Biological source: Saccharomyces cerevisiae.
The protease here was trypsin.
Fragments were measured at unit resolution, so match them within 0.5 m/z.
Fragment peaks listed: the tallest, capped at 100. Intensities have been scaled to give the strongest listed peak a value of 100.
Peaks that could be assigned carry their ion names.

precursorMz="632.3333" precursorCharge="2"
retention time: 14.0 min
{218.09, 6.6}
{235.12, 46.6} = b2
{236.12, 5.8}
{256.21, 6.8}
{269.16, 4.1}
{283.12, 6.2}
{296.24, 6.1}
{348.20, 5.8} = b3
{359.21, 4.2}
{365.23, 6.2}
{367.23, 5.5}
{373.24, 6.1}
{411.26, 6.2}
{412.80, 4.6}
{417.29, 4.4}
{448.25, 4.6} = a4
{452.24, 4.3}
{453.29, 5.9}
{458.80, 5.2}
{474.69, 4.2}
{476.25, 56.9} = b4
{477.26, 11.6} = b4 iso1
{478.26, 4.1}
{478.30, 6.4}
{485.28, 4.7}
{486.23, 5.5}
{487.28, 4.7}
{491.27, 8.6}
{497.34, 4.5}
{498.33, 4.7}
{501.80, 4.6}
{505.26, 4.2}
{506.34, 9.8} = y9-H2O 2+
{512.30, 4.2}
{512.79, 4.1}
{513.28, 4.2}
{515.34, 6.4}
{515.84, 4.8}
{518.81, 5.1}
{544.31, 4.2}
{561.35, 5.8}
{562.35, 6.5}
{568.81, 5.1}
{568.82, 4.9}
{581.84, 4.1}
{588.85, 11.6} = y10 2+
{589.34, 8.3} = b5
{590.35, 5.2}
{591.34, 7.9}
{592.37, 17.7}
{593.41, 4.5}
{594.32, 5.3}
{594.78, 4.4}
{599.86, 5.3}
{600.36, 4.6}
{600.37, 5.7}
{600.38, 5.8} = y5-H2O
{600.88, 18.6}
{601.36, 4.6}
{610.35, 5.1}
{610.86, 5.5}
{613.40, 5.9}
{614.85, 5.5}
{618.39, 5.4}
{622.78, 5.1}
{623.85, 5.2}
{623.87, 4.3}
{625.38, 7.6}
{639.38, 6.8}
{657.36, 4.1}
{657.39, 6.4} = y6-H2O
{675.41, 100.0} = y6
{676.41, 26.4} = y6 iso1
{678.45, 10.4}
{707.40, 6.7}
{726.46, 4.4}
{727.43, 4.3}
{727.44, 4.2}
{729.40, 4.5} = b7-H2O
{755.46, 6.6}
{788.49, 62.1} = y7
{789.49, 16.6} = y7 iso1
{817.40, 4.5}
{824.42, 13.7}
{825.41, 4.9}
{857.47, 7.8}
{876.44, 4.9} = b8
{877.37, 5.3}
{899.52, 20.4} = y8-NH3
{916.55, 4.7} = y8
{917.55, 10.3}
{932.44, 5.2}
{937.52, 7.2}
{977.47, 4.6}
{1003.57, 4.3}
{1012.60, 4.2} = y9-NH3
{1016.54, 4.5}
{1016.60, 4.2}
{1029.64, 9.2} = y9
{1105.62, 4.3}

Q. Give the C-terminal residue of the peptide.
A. Lysine [K].

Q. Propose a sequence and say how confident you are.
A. SM[Oxidation]LQIGTELQK
Est. probability: 0.99

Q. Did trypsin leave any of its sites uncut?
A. Missed sites: 0.

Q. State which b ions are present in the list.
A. b2, b3, b4, b5 and b8.

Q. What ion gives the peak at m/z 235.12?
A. m/z 235.12 is due to b2, that is, the first 2 residues (SM), charge 1+.

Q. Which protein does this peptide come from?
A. Dihydroorotate dehydrogenase (fumarate) (URA1, P28272), residues 269 to 279.